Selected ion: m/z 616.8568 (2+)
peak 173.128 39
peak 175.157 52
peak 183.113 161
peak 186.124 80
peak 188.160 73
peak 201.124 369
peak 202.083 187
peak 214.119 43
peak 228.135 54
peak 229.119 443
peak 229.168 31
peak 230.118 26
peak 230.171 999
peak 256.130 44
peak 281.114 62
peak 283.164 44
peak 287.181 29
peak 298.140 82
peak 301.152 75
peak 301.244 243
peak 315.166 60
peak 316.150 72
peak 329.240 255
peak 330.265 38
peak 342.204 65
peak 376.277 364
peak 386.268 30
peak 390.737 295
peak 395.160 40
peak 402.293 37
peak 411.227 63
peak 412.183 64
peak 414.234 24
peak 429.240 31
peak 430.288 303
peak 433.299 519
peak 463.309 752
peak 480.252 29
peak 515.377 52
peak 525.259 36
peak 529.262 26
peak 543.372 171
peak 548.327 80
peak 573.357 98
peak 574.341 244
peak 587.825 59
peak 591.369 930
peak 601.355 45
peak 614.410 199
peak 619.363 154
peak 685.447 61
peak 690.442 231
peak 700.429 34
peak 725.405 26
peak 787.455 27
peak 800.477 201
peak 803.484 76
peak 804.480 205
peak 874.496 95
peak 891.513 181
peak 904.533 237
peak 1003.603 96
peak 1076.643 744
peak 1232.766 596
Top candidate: LDLSNVQSK(+229.16)
Certainty: 99%
Mods: a TMT 6/10/11-plex tag on K9
Precursor error: +1.2 ppm
Explained intensity: 48%
Bond coverage: 7 of 8
Observed mass: 1231.699 Da
Order not shown by the fragments: L1-D2
Fragment ions:
- 376.277: y1
- 463.309: y2
- 591.369: y3
- 690.442: y4
- 804.480: y5
- 891.513: y6
- 229.119: b2
- 342.204: b3
- 429.240: b4
- 573.357: y3-18
- 574.341: y3-17
- 787.455: y5-17
- 411.227: b4-18
- 201.124: a2
- 298.140: DLS-18 internal
- 301.152: SNV internal
- 315.166: LSN internal
- 316.150: DLS internal
- 414.234: LSNV internal
- 230.171: tag ion

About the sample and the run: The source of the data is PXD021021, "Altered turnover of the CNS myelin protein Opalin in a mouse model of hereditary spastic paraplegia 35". This sample is of Mus musculus origin. The sample: material: brain myelin; mixed conditions: wild type and FA2H knockout at 6, 13 and 17 months. Protein digestion was performed with trypsin. Instrument used: LTQ Orbitrap Velos. Processing: isotope clusters collapsed and converted to charge 1; other peaks left as measured.